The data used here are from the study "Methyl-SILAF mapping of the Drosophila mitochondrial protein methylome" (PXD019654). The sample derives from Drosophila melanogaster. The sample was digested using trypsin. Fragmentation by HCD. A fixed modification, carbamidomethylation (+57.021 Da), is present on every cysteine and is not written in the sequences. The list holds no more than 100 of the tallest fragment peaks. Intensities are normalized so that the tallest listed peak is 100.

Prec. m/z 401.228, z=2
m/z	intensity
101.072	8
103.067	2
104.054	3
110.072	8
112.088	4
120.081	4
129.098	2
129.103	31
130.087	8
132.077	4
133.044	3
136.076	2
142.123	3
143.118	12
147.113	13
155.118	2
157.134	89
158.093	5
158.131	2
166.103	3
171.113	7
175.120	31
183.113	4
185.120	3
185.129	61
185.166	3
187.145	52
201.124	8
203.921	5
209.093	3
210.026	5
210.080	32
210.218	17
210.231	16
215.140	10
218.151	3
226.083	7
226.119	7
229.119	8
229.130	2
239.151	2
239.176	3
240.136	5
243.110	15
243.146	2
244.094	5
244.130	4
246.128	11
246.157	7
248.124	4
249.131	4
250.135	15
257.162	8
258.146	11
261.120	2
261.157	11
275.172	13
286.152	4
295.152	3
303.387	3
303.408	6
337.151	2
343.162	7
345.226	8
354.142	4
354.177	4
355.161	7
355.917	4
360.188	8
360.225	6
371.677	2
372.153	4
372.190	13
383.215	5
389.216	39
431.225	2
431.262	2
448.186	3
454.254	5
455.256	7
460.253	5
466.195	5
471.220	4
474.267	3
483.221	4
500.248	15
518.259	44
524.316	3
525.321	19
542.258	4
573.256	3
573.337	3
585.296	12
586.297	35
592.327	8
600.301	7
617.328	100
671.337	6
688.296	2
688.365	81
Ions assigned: 617.33 y5 | 157.13 a2 | 688.37 y6 | 185.13 b2 | 518.26 y4 | 389.22 y3 | 129.10 y1-18 | 243.11 internal-NQ | 500.25 y4-18 | 275.17 y2 | 147.11 y1 | 372.19 y3-17 | 143.12 internal-AV-28 | 258.15 y2-17 | 229.12 internal-VE | 101.07 immonium Q | 257.16 y2-18 | 130.09 y1-17 | 201.12 internal-VE-28 | 600.30 y5-17 | 171.11 internal-AV | 226.08 internal-EN-18 | 343.16 internal-VEN | 671.34 y6-17 | 244.09 internal-EN | 471.22 internal-VENQ | 354.14 internal-ENQ-18 | 372.15 internal-ENQ
Ranking:
  LAVENQK (high)
PTMs: none
Intensity explained: 56%
Cleavages seen: 6 of 6
Stretches of unproven order: none